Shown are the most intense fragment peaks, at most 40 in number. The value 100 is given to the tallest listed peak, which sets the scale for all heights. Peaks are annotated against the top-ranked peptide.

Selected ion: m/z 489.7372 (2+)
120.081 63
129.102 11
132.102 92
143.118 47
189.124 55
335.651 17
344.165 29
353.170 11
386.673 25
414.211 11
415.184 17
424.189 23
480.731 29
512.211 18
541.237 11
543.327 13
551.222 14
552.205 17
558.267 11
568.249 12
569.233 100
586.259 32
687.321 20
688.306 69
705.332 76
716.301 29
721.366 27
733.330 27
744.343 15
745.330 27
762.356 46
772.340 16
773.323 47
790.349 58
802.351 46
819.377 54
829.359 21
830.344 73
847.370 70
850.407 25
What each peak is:
y1 +L: 132.102
y2 +G: 189.124
y7: 721.366
y8 +E: 850.407
b3 +QER: 414.211
b5 +DG: 586.259
b6 +F: 733.330
b7 +G: 790.349
b8 +G: 847.370
b8++: 424.189
b4-NH3: 512.211
b5-H2O: 568.249
b5-NH3: 569.233
b6-NH3: 716.301
b7-H2O: 772.340
b7-NH3: 773.323
b7-H2O++: 386.673
b8-H2O: 829.359
b8-NH3: 830.344
b8-H2O++: 415.184
a5: 558.267
a6: 705.332
a7: 762.356
a8: 819.377
p-H2O++: 480.731
F immonium: 120.081
Assignment: QERDGFGGL, 99%
Error: +3.3 ppm; Intensity explained: 75%; Backbone bonds with an ion: 7 of 8; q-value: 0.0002; Neutral mass: 977.460 Da

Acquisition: This sample is of Homo sapiens origin. The workflow contained no protease digestion step. Mass spectrometer: Orbitrap Fusion.